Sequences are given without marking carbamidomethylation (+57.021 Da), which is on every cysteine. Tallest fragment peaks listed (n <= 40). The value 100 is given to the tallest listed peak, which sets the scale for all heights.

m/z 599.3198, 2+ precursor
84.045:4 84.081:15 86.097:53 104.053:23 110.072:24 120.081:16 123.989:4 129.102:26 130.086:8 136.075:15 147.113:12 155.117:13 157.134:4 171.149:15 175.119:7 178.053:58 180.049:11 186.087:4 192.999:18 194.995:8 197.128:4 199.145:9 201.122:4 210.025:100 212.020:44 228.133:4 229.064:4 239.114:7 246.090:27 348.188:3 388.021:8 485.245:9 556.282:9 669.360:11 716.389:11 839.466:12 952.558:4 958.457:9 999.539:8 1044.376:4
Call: MNLGIIAHNSK
Certainty: 45%
Could also be: MNIGIIAHNSK [45%]
Mass alone cannot separate the I and L versions.
Neutral mass: 1196.625 Da
Annotated peaks (first sequence):
84.045 4 ?
84.081 15 imm(K-NH3)
86.097 53 imm(L/I)
104.053 23 imm(M)
110.072 24 imm(H)
120.081 16 ?
123.989 4 ?
129.102 26 y1-H2O
130.086 8 y1-NH3
136.075 15 ?
147.113 12 y1
155.117 13 ?
157.134 4 ?
171.149 15 ?
175.119 7 ?
178.053 58 ?
180.049 11 ?
186.087 4 ?
192.999 18 ?
194.995 8 ?
197.128 4 ?
199.145 9 ?
201.122 4 ?
210.025 100 ?
212.020 44 ?
228.133 4 ?
229.064 4 b2-NH3
239.114 7 ?
246.090 27 b2
348.188 3 y3
388.021 8 ?
485.245 9 y4
556.282 9 y5
669.360 11 y6
716.389 11 ?
839.466 12 y8
952.558 4 y9
958.457 9 ?
999.539 8 ?
1044.376 4 ?

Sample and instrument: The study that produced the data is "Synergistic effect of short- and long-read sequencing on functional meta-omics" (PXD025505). Protease: trypsin. Instrument = Q Exactive HF.